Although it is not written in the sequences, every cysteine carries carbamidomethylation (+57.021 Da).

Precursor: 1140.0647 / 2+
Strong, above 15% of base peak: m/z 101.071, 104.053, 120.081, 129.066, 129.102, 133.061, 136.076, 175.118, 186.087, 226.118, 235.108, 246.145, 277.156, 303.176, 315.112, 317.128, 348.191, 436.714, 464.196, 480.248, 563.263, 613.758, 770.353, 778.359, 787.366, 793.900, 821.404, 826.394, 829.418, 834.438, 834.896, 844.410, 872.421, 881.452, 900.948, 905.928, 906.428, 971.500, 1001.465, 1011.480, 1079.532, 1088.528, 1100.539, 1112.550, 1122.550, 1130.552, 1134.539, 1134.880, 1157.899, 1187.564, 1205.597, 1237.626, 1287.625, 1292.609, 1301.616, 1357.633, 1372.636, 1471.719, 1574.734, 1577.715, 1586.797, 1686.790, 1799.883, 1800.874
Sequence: NAMFVPHYNLNANSIIYALN - 0.99
Modified residues: none
Molecular formula: C104H155N27O29S
Theoretical neutral mass: 2278.1205 Da
Cleavages seen: 12 of 19
Precursor neutral mass: 2278.115 Da
Specificity: one end was not made by the enzyme
Stretches of unproven order: N1-A2, P6-L10, N13-S14, Y17-A18
Annotation: 133.061 y1, 246.145 y2, 480.248 y4, 186.087 b2, 317.128 b3, 464.196 b4, 563.263 b5, 1187.564 b10, 1301.616 b11, 1372.636 b12, 787.366 b14^2, 1686.790 b15, 1799.883 b16, 778.359 b14-18^2, 834.896 b15-18^2, 348.191 internal-IYA, 104.053 Imm-M, 120.081 Imm-F, 136.076 Imm-Y, 1800.874 b16+i

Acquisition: Sample conditions: material: tempeh; extract: SDS lysate, S-Trap tryptic peptides. Proteolysis: trypsin. The instrument in this experiment was Orbitrap Exploris 480; ions were fragmented by HCD.